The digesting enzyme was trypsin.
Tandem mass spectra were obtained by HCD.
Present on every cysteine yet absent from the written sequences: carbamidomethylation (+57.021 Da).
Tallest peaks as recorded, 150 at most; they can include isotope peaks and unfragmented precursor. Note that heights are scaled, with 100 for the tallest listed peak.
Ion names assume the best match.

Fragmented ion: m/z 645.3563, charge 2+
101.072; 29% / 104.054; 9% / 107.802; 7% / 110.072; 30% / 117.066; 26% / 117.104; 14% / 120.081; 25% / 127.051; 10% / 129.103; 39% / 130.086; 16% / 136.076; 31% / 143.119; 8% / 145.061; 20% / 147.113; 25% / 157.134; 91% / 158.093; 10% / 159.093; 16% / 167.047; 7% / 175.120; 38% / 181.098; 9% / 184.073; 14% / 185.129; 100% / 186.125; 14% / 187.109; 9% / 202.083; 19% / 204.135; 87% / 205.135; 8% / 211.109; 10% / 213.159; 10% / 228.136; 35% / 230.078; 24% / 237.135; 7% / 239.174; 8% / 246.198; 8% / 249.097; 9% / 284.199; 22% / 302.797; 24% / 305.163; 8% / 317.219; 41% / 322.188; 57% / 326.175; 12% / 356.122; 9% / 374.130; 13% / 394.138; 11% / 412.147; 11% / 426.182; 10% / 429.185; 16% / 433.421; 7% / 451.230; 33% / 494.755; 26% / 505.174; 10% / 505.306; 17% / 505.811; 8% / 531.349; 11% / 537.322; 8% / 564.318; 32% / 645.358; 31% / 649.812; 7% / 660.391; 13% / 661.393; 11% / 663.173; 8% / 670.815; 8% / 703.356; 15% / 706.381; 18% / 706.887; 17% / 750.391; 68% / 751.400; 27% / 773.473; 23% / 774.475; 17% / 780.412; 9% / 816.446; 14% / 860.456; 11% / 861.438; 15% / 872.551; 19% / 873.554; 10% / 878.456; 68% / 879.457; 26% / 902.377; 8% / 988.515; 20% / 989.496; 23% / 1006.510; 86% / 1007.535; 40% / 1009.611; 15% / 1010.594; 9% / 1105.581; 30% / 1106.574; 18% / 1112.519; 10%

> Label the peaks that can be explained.
  185.129 b2
  157.134 a2
  1006.510 y7
  878.456 y6
  750.391 y5
  322.188 y2
  175.120 y1
  228.136 internal VQ
  451.230 y3
  564.318 y4
  645.358 prec^2
  1105.581 y8
  101.072 Imm-Q
  751.400 y5 iso1
  494.755 y7-H2O^2
  879.457 y6 iso1
  120.081 Imm-F
  989.496 y7-NH3
  284.199 b3
  988.515 y7-H2O
  159.093 Imm-W
  861.438 y6-NH3
  860.456 y6-H2O
  213.159 internal LV
  158.093 y1-NH3
  305.163 y2-NH3

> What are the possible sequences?
ALVQQWLEFR, probability 99%
Probably mixed in: GSNDMQYQHVIETLIGK/3 at m/z 644.99, with b2 145.061, y1 147.113, y2 204.135, y3 317.219, b4 374.130, b5 505.174, y5 531.349, y6 660.391, y8 872.551, y9 1009.611